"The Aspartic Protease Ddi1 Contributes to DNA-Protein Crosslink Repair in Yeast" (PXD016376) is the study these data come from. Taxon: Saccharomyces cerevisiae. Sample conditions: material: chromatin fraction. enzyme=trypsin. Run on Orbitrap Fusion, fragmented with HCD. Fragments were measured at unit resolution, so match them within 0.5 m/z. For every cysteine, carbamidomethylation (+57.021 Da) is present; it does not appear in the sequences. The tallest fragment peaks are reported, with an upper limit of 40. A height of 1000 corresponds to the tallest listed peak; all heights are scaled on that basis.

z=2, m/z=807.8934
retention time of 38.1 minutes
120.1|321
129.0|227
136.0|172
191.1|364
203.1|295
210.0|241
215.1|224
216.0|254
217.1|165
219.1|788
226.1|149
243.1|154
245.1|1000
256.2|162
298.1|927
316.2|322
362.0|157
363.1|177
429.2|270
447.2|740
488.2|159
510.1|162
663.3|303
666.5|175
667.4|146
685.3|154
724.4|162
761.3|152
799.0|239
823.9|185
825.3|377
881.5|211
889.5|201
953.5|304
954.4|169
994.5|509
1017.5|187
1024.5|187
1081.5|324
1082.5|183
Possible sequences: {"AFVDTGAQTTIM[Oxidation]STR": "almost certain, 99%"}
Molecular formula: C67H111N19O25S
Precursor mass error: +0.2 ppm
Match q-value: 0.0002
From protein: DNA damage-inducible protein 1 (DDI1, P40087)
Location: 217-231
Species: Saccharomyces cerevisiae
Neutral mass: 1613.772 Da
Order not shown by the fragments: A1-F2, V3-T5, T10-I11, S13-R15
Matched peaks: 120.1: immonium F, 191.1: a2, 219.1: b2, 363.1: y3, 510.1: y4, 724.4: y6, 799.0: prec-H2O^2+, 825.3: y7, 953.5: y8, 954.4: y8 13C, 1024.5: y9, 1081.5: y10, 1082.5: y10 13C